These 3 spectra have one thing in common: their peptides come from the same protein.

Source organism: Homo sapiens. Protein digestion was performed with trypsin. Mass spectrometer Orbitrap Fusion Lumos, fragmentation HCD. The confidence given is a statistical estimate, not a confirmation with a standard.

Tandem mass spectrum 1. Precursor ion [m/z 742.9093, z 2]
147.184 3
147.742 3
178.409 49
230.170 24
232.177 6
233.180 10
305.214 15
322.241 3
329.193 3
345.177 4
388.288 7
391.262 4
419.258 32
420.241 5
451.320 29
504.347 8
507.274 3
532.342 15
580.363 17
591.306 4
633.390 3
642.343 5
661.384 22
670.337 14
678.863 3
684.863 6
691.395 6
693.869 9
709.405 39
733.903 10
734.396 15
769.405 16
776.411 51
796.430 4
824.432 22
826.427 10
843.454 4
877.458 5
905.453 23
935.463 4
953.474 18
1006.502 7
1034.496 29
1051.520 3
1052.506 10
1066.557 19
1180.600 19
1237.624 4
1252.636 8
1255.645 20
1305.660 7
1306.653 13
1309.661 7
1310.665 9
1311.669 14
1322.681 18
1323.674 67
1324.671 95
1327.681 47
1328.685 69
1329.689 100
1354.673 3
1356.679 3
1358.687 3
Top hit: (+304.21)-NLEDEEK(+304.21)
Probability correct: 0.99
Ion assignments: intact tag (305.214) | a1 (391.262) | b1 (419.258) | y1 (451.320) | a2 (504.347) | b2 (532.342) | y2 (580.363) | a3 (633.390) | b3 (661.384) | y3-H2O (691.395) | y3 (709.405) | p-H2O^2 (733.903) | p-NH3^2 (734.396) | b4 (776.411) | y4 (824.432) | a5 (877.458) | b5 (905.453) | y5-H2O (935.463) | y5 (953.474) | a6 (1006.502) | b6 (1034.496) | y6 (1066.557)

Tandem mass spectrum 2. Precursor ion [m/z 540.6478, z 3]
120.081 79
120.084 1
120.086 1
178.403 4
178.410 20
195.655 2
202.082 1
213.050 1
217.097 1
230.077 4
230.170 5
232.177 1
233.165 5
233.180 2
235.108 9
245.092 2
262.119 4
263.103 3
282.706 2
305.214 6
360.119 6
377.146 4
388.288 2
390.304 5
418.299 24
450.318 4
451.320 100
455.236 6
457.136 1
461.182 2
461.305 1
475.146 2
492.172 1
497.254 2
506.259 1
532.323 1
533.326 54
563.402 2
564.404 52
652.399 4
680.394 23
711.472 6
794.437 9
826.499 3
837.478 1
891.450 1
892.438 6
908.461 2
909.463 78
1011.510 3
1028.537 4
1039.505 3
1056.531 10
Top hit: (+304.21)-IDFNDFIK(+304.21)
Probability correct: 0.99
Ion assignments: immonium F (120.081) | ND-CO internal (202.082) | ND internal (230.077) | DF-CO internal (235.108) | FN internal (262.119) | DF internal (263.103) | y2^2 (282.706) | intact tag (305.214) | DFN internal (377.146) | a1 (390.304) | b1 (418.299) | y1 (451.320) | DFND internal (492.172) | b2 (533.326) | y2 (564.404) | a3 (652.399) | b3 (680.394) | y3 (711.472) | b4 (794.437) | y4 (826.499) | b5-H2O (891.450) | b5-NH3 (892.438) | b5 (909.463) | a6 (1028.537) | b6-NH3 (1039.505) | b6 (1056.531)

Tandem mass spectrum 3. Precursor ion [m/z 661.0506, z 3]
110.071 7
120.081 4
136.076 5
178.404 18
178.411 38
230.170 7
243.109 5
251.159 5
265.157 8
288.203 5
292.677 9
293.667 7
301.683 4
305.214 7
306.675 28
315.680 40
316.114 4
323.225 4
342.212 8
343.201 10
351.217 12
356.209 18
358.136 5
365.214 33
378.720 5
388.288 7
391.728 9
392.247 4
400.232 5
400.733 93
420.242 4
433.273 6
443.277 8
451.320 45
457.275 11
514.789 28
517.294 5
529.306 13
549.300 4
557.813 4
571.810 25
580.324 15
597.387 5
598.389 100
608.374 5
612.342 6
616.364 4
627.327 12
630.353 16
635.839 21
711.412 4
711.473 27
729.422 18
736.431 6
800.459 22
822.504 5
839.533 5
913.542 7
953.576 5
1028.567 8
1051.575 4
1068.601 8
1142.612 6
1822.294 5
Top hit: (+304.21)-SHTVAIDNQIFK(+304.21)
Probability correct: 0.99
Ion assignments: immonium H (110.071) | immonium F (120.081) | NQ internal (243.109) | b2^2 (265.157) | intact tag (305.214) | b3-H2O^2 (306.675) | b3^2 (315.680) | b4-H2O^2 (356.209) | DNQ internal (358.136) | b4^2 (365.214) | b5-H2O^2 (391.728) | b1 (392.247) | b5^2 (400.733) | y1 (451.320) | b6^2 (457.275) | b7^2 (514.789) | b2 (529.306) | b8^2 (571.810) | y2 (598.389) | b3-H2O (612.342) | b9-NH3^2 (627.327) | b3 (630.353) | b9^2 (635.839) | b4-H2O (711.412) | y3 (711.473) | b4 (729.422) | b5 (800.459) | y4-NH3 (822.504) | y4 (839.533) | b6 (913.542) | y5 (953.576) | b7 (1028.567) | y6-NH3 (1051.575) | y6 (1068.601) | b8 (1142.612)

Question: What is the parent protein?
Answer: Outer kinetochore KNL1 complex subunit KNL1 (KNL1, Q8NG31).